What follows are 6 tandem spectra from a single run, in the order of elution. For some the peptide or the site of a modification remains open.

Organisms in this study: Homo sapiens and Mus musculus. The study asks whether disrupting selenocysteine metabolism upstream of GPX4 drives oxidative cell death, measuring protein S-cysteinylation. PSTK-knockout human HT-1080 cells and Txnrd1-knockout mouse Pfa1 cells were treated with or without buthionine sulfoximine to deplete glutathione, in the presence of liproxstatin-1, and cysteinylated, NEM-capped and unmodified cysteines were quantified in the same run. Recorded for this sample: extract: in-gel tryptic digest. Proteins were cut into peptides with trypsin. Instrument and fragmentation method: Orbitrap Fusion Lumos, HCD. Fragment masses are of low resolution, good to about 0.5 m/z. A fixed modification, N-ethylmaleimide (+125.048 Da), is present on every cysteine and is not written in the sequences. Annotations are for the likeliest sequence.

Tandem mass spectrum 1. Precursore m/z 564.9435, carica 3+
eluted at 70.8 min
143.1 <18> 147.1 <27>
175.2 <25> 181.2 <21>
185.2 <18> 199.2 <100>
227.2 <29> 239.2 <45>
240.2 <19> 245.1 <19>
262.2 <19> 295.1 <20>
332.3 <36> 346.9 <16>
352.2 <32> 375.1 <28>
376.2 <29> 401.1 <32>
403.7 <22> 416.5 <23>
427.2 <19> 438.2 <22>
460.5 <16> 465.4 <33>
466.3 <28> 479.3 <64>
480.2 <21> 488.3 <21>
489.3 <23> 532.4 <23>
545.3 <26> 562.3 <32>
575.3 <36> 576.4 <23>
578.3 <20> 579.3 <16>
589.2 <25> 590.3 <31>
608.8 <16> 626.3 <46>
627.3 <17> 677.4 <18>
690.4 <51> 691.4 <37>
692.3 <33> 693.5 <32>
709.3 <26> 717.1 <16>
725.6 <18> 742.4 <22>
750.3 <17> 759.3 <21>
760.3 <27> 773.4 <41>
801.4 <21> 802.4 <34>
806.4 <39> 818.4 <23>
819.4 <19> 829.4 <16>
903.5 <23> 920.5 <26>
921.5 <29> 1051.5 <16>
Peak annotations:
y(1) 147.1
y(3) 332.3
y(4) 479.3
y(5) 626.3
y(6) 773.4
b(2) 227.2
b(4) 465.4
b(5) 578.3
b(6)++ 346.9
b(7) 806.4
b(7)++ 403.7
b(8) 920.5
a(2) 199.2
y(4) isotope 480.2
y(5) isotope 627.3
Top candidate: (ac)-AITHLNNNFM(ox)FGQK, probability 45%
Observed mass: 1691.809 Da

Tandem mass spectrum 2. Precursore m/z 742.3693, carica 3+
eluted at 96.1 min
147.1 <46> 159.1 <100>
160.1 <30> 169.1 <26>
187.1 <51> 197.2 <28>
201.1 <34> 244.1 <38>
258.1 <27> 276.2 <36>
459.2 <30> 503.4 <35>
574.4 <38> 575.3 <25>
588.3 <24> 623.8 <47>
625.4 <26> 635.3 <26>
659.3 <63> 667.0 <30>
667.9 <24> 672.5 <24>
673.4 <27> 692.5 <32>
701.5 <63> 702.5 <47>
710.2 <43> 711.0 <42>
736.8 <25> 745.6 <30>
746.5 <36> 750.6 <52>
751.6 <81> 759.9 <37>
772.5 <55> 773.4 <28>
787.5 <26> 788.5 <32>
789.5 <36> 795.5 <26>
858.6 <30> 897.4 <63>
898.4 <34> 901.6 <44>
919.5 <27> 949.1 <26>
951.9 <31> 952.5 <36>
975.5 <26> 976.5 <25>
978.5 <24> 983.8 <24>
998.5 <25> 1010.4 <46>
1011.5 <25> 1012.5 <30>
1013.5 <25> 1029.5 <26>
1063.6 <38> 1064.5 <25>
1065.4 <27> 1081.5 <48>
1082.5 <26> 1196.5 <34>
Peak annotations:
y(1) 147.1
y(4) 459.2
y(5) 588.3
y(6) 659.3
y(7) 772.5
y(8) 901.6
y(9) 1029.5
b(7) 897.4
b(8) 1010.4
b(9) 1081.5
b(10) 1196.5
b(16)++ 919.5
y(2)-NH3 258.1
y(9)-NH3 1012.5
y(7) isotope 773.4
b(7) isotope 898.4
b(8) isotope 1011.5
b(9) isotope 1082.5
Top candidate: (ac)-EDVRPEEIADQELAEALQK, probability 55%
Observed mass: 2224.086 Da

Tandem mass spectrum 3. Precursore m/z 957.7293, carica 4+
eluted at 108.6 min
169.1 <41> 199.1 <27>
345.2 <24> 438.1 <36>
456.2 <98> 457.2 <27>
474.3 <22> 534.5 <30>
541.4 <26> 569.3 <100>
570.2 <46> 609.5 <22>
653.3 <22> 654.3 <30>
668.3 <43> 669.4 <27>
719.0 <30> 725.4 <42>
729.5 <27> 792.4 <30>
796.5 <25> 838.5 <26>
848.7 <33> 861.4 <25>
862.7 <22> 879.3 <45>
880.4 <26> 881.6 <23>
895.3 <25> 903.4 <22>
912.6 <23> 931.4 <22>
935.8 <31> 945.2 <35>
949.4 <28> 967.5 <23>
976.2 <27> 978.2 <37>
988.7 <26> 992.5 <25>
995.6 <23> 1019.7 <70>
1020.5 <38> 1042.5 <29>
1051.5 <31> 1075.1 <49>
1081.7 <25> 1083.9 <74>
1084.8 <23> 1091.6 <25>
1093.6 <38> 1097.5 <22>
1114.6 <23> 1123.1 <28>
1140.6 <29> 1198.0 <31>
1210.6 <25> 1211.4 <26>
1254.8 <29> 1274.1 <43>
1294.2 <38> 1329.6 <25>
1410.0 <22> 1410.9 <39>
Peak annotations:
y(6) 654.3
y(8) 848.7
y(9) 995.6
y(11) 1210.6
y(13)++ 719.0
y(18)++ 976.2
y(19)++ 1019.7
y(20)++ 1083.9
y(23)++ 1254.8
y(25)++ 1410.0
y(26)+++ 978.2
b(4) 456.2
b(5) 569.3
b(6) 668.3
b(7) 725.4
b(8) 796.5
b(10)-H2O 992.5
b(4) isotope 457.2
b(5) isotope 570.2
Top candidate: (+26)-EGDQIVGATIYFDNLQSGEVTQLLNTM(ox)GHHTVGLK, probability 30%
Observed mass: 3826.888 Da

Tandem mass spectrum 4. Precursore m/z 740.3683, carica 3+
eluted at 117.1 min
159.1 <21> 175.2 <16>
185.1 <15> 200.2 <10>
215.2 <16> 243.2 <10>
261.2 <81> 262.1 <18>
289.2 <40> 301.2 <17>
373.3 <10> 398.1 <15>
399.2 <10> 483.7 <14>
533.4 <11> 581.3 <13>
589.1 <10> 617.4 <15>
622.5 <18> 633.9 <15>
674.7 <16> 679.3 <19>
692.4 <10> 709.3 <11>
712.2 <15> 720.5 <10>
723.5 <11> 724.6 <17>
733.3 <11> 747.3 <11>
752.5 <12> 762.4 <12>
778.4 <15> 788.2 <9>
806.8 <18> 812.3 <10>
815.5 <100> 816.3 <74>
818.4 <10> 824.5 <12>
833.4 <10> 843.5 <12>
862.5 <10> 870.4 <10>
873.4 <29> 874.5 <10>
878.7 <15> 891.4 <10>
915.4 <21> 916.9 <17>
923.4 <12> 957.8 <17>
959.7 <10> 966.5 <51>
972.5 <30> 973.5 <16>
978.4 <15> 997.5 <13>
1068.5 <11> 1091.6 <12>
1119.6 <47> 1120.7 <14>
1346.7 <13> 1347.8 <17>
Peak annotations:
y(1) 175.2
y(6) 622.5
y(7) 679.3
y(8) 778.4
y(9) 915.4
y(10) 972.5
y(11) 1119.6
y(13) 1346.7
y(14)++ 723.5
y(16)++ 815.5
b(2) 289.2
b(7) 873.4
a(2) 261.2
Imm-W 159.1
b(7) isotope 874.5
y(10) isotope 973.5
y(11) isotope 1120.7
Top candidate: (ac)-VFWDPSVNLFGHVGSTTASR, probability 85%
Monoisotopic mass: 2218.0807 Da
Precursor error: +1.1 ppm
Observed mass: 2218.083 Da

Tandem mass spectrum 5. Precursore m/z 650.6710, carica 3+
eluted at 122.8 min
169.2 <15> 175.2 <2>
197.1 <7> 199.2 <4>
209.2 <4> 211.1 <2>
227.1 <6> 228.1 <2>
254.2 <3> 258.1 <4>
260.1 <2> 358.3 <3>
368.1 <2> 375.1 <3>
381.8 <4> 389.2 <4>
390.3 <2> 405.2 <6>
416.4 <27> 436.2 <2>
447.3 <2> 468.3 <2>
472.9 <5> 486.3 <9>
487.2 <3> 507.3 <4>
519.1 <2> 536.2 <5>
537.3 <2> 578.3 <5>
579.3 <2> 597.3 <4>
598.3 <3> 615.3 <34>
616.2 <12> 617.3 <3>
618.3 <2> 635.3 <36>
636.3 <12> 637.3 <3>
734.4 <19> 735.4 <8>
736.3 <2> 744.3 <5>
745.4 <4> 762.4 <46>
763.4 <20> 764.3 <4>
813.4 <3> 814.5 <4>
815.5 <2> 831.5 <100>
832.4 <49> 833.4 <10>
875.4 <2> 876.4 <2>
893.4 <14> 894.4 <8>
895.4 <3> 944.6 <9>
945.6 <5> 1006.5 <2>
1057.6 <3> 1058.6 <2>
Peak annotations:
y(1) 175.2
y(3) 436.2
y(4) 507.3
y(4)++ 254.2
y(5) 578.3
y(6) 635.3
y(7) 734.4
y(8) 831.5
y(8)++ 416.4
y(9) 944.6
y(9)++ 472.9
y(10) 1057.6
b(2) 211.1
b(3) 358.3
b(4) 486.3
b(5) 615.3
b(6) 762.4
b(7) 893.4
b(8) 1006.5
b(5)-H2O 597.3
b(6)-H2O 744.3
b(4) isotope 487.2
y(5) isotope 579.3
b(5) isotope 616.2
y(6) isotope 636.3
y(7) isotope 735.4
b(6) isotope 763.4
y(8) isotope 832.4
b(7) isotope 894.4
y(9) isotope 945.6
y(10) isotope 1058.6
Top candidate: (+26)-LAM(ox)QEFMILPVGAANFR, probability 85%
Monoisotopic mass: 1948.9903 Da
Precursor error: +0.4 ppm
Taxon: Homo sapiens
Observed mass: 1948.991 Da

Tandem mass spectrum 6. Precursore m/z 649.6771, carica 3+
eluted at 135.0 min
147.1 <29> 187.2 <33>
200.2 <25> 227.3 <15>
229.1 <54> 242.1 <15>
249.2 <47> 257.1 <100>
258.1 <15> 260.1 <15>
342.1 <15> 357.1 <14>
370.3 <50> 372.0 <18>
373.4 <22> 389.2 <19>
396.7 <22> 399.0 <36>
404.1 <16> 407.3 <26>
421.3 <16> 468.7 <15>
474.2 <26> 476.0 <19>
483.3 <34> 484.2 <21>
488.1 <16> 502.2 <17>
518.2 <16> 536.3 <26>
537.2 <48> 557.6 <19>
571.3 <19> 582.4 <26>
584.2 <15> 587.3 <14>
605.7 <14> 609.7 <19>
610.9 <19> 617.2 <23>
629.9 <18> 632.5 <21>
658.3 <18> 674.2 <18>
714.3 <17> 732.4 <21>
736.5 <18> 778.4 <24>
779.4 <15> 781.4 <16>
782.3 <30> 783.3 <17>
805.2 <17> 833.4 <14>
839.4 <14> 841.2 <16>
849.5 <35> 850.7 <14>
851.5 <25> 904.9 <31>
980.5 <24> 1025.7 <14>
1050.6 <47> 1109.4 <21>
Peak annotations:
y(1) 147.1
y(2) 260.1
y(3) 407.3
y(4) 536.3
y(6) 778.4
y(7) 849.5
y(8) 980.5
y(9) 1109.4
b(2) 257.1
b(3) 370.3
b(4) 483.3
b(5) 582.4
b(7) 781.4
a(2) 229.1
a(3) 342.1
y(2)-H2O or b(4)++ 242.1
y(6) isotope 779.4
Top candidate: (ac)-DVLLVAQGEMALEEFLK, probability 85%
Monoisotopic mass: 1946.0071 Da
Precursor error: +1.2 ppm
Observed mass: 1946.009 Da